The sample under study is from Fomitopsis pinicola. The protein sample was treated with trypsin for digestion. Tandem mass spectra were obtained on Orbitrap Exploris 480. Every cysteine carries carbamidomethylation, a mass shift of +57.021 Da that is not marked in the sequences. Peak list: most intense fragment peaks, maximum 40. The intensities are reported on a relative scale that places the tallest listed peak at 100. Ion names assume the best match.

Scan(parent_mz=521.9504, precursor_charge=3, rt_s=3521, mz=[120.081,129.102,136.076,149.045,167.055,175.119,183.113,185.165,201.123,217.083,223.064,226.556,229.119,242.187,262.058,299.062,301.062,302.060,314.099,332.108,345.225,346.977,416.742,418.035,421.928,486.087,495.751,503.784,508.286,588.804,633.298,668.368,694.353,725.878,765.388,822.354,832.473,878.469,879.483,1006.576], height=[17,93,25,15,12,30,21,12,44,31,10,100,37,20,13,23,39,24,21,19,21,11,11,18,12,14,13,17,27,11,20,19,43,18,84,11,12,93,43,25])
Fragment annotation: 175.119 y1; 345.225 y3; 508.286 y4; 694.353 y6; 765.388 y7; 878.469 y8; 1006.576 y9; 503.784 y9++; 668.368 y12++; 725.878 y13++; 229.119 b2; 201.123 a2; 217.083 int(SE); 242.187 int(LK); 314.099 int(DSE-H2O); 332.108 int(DSE); 136.076 Y immonium
ID: LDSELKLAGEYGLR [99%]
Modified residues: none
Elemental formula: C69H114N18O23
Share of listed intensity explained: 51%
Bond coverage: 9 of 13
From protein: Uncharacterized protein (FOMPIDRAFT_1024265, S8FM76)
Residues: 24-37